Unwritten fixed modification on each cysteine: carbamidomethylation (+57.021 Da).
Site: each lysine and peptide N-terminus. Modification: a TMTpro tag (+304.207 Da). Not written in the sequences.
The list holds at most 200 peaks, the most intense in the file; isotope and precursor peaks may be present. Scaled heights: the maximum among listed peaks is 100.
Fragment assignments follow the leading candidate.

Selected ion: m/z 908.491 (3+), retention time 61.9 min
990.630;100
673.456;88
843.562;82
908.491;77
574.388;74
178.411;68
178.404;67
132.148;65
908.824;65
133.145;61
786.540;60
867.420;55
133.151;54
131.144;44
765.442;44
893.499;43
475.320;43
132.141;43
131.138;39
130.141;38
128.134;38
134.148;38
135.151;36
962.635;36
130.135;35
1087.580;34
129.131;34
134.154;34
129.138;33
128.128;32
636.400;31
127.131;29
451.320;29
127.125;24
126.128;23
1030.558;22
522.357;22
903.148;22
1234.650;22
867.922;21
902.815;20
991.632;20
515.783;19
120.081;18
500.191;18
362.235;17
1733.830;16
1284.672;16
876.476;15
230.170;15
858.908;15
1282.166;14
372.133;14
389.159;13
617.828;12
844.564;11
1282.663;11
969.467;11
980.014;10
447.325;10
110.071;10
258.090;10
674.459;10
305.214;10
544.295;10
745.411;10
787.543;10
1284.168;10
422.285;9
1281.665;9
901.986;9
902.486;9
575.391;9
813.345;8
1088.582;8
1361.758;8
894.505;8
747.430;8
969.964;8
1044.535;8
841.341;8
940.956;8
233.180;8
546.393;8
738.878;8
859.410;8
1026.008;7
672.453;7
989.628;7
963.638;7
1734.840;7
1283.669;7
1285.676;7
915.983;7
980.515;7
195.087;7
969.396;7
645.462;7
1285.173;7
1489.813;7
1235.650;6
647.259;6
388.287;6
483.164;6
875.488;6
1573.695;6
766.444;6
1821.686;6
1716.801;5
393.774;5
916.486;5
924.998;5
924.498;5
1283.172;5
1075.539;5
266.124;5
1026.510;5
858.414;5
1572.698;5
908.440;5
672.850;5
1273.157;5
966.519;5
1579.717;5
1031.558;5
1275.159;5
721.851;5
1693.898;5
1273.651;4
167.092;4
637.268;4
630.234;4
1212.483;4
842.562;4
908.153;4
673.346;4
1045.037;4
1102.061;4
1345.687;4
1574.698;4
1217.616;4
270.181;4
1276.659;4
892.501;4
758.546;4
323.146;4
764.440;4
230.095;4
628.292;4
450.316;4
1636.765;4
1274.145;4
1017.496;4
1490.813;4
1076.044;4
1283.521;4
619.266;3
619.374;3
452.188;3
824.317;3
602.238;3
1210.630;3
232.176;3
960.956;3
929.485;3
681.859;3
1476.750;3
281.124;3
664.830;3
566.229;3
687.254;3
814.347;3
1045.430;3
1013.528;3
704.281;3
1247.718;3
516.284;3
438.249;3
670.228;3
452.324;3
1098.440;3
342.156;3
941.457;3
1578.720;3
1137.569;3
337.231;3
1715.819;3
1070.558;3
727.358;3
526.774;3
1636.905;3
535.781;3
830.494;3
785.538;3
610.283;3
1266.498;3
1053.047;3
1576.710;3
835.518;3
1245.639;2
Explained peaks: H immonium (110.071), F immonium (120.081), reporter (126.128), reporter (127.125), reporter (127.131), reporter (128.128), reporter (128.134), reporter (129.131), reporter (129.138), reporter (130.135), reporter (130.141), reporter (131.138), reporter (131.144), reporter (132.141), reporter (132.148), reporter (133.145), reporter (133.151), reporter (134.148), reporter (134.154), reporter (135.151), int. GH-CO (167.092), int. GH (195.087), int. PC-CO (230.095), int. PC (258.090), int. HQ (266.124), int. VLG (270.181), tag ion (305.214), int. GHQ (323.146), int. FGH (342.156), b1 (362.235), int. PCN (372.133), y5-H2O++ (438.249), a2 (447.325), y1 (451.320), int. GHQE (452.188), y1 isotope (452.324), b2 (475.320), int. PCNQ (500.191), y6++ (515.783), y6++ isotope (516.284), y2 (522.357), y7-NH3++ (535.781), y7++ (544.295), a3 (546.393), b3 (574.388), b3 isotope (575.391), y8++ (617.828), y3-NH3 (619.374), y3 (636.400), a4 (645.462), int. PCNQF (647.259), y9-H2O++ (672.850), y9-H2O++ isotope (673.346), b4 (673.456), b4 isotope (674.459), y9++ (681.859), int. PCNQFG (704.281), y10++ (738.878), y4-H2O (747.430), a5 (758.546), y4 (765.442), y4 isotope (766.444), b5 (786.540), b5 isotope (787.543), b6 (843.562), b6 isotope (844.564), y12-H2O++ (858.414), y12-NH3++ (858.908), y12-NH3++ isotope (859.410), y12++ (867.420), y12++ isotope (867.922), y5-H2O (875.488), y5-NH3 (876.476), y5 (893.499), y5 isotope (894.505), parent-NH3+++ (902.815), parent-NH3+++ isotope (903.148), parent+++ (908.491), parent+++ isotope (908.824), b14++ (915.983), b14++ isotope (916.486), y13++ (940.956), y13++ isotope (941.457), y14-NH3++ (960.956), a7 (962.635), a7 isotope (963.638), y14++ (969.467), y14++ isotope (969.964), b15++ (980.014), b15++ isotope (980.515), b7 (990.630), b7 isotope (991.632), y6-NH3 (1013.528), y15-NH3++ (1017.496), y15++ (1026.008), y15++ isotope (1026.510), y6 (1030.558), y6 isotope (1031.558), b16++ (1044.535), b16++ isotope (1045.037), y7-NH3 (1070.558), y16++ (1075.539), y16++ isotope (1076.044), y7 (1087.580), y7 isotope (1088.582), y8-NH3 (1217.616), y8 (1234.650), y8 isotope (1235.650), b9 (1247.718), y9-NH3 (1345.687), b10 (1361.758), y10 (1476.750), b11 (1489.813), b11 isotope (1490.813), b13 (1693.898), y12-H2O (1715.819), y12-NH3 (1716.801), y12 (1733.830), y12 isotope (1734.840)
What it could be: {"GLVVLGFPCNQFGHQENAK": "99%"}
PTMs: only the fixed ones; Formula: C110[13C]14H193N29[15N]4O33S; Explained intensity: 80%; Backbone bonds with an ion: 17 of 18; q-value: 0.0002; Protein match: Glutathione peroxidase 1 (GPX1, P07203); Position in protein: 70-88; Organism: Homo sapiens; Residues the ladder does not order: P8-C9

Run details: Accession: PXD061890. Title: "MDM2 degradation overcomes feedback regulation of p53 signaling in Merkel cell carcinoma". organism=Homo sapiens. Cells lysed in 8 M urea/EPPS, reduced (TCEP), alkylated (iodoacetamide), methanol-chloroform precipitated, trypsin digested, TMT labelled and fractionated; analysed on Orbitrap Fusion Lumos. Protein digestion was performed with trypsin. Peptides were fragmented with HCD and the spectra were recorded on Orbitrap Fusion Lumos.